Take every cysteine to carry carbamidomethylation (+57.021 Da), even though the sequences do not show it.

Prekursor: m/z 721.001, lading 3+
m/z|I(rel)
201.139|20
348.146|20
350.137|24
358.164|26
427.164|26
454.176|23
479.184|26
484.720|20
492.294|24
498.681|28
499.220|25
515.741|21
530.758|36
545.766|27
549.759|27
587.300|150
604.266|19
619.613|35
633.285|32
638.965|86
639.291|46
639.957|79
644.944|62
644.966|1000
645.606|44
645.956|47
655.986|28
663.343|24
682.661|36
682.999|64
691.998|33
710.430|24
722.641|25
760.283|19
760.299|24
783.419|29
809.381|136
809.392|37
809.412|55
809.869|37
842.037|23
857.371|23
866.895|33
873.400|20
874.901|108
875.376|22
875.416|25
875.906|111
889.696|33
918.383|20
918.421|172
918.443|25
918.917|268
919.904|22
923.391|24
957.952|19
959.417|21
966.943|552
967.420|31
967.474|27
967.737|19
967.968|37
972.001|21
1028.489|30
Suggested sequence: DIPSMSNQDIRDCHVFAR, probability 90%
Modifications: only the fixed ones | Molecular formula: C89H141N29O30S2 | Theoretical neutral mass: 2159.9841 Da | Share of listed intensity explained: 60% | Protein's organism: Candidatus Lokiarchaeum | Observed mass: 2159.981 Da | Order not fixed by the main ion series: S6-D9, R11-H14, V15-R18
Annotated peaks:
ion	m/z
y4	492.294
y8(2+)	530.758
y9(2+)	587.300
y16(3+)	644.966
y17(3+)	682.661
y17(3+) 13C	682.999
y13(2+)	809.381
y14(2+)	874.901
y15(2+)	918.421
y15(2+) 13C	918.917
y16(2+)	966.943

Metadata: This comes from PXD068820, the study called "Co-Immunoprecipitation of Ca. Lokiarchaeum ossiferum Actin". The sample derives from Candidatus Lokiarchaeum ossiferum. The sample: material: formaldehyde-crosslinked cell lysate; treatment: IgG beads (control); extract: immunoprecipitation, on-bead digest. The protease used was trypsin. MS instrument: timsTOF HT.